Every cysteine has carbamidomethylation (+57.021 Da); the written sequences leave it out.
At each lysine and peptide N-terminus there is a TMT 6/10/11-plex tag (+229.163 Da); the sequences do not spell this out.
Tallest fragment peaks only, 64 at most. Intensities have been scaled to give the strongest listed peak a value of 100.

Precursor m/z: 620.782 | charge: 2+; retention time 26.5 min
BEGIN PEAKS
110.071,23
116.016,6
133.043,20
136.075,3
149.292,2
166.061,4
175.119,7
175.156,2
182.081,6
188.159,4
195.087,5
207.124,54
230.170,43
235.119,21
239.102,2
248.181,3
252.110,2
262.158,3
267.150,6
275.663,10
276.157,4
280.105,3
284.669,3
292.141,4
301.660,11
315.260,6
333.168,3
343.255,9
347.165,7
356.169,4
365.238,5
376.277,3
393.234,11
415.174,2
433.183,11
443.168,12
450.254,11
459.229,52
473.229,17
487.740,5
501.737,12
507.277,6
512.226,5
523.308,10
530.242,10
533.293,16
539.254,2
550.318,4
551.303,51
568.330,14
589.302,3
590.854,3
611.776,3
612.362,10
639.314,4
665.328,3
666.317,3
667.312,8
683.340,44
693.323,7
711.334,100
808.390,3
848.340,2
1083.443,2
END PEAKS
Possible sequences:
- YGTCPHGGY: secure, 99%
Modified residues: only the fixed ones | Intensity explained: 68% | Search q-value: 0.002 | Measured neutral mass: 1239.549 Da | Peptide ends: one end was not made by the enzyme | Order not fixed by the main ion series: none
Annotated peaks:
182.081,y1
239.102,y2
433.183,y4
530.242,y5
848.340,y8
393.234,b1
450.254,b2
551.303,b3
711.334,b4
808.390,b5
473.229,b6++
501.737,b7++
415.174,y4-H2O
533.293,b3-H2O
693.323,b4-H2O
365.238,a1
523.308,a3
683.340,a4
611.776,parent-H2O++
195.087,int(HG)
207.124,int(PH-CO)
235.119,int(PH)
252.110,int(HGG)
292.141,int(PHG)
110.071,immonium H
133.043,immonium C(cam)
136.075,immonium Y
230.170,whole tag

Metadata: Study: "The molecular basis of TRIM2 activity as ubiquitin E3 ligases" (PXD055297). Species in the dataset: Homo sapiens and Mus musculus. The sample: method: TMT isobaric labelling, high pH reversed-phase fractionation, nanoLC-MS/MS DDA; fraction: fraction 7. The proteins were cleaved with trypsin. The experiment used HCD for fragmentation.